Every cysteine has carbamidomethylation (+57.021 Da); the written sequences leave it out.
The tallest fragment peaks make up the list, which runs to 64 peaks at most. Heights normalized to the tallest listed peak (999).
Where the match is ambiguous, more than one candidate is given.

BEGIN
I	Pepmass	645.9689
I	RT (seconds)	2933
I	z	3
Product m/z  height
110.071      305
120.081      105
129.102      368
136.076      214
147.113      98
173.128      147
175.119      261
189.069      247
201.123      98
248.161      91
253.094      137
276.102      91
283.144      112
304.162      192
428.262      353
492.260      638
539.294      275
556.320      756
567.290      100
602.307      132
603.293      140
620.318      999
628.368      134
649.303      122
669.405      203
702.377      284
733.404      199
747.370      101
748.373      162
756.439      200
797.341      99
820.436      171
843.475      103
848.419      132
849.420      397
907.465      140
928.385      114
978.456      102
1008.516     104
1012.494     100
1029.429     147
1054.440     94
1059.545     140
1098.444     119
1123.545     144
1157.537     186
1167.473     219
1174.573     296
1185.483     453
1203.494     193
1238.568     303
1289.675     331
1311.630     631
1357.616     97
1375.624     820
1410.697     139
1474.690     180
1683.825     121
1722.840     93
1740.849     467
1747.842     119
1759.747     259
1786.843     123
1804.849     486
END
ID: MGSSVVHDDTSSIQGM[Oxidation]IR
ID confidence: 0.99
PTMs: oxidation on M16
Formula: C77H130N24O30S2
Backbone bonds with an ion: 14 of 17
Order not shown by the fragments: S4-V5, G15-I17
Assignments: 110.071 immonium H, 173.128 int. SI-CO, 175.119 y1, 189.069 b2, 201.123 int. SI, 253.094 int. HD, 276.102 b3, 428.262 y4-CH4SO, 492.260 y4, 556.320 y5-CH4SO, 603.293 y5-NH3, 620.318 y5, 669.405 y6-CH4SO, 733.404 y6, 756.439 y7-CH4SO, 820.436 y7, 907.465 y8, 928.385 b9, 1008.516 y9, 1029.429 b10, 1059.545 y10-CH4SO, 1098.444 b11-H2O, 1123.545 y10, 1174.573 y11-CH4SO, 1185.483 b12-H2O, 1203.494 b12, 1238.568 y11, 1311.630 y12-CH4SO, 1357.616 y12-H2O, 1375.624 y12, 1410.697 y13-CH4SO, 1474.690 y13, 1683.825 y16-CH4SO, 1740.849 y17-CH4SO, 1747.842 y16, 1786.843 y17-H2O, 1804.849 y17

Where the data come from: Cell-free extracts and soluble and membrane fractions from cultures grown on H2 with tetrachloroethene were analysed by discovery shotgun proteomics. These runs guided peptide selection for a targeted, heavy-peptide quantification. Digested with trypsin. What were the spectra measured on? Orbitrap Exploris 480.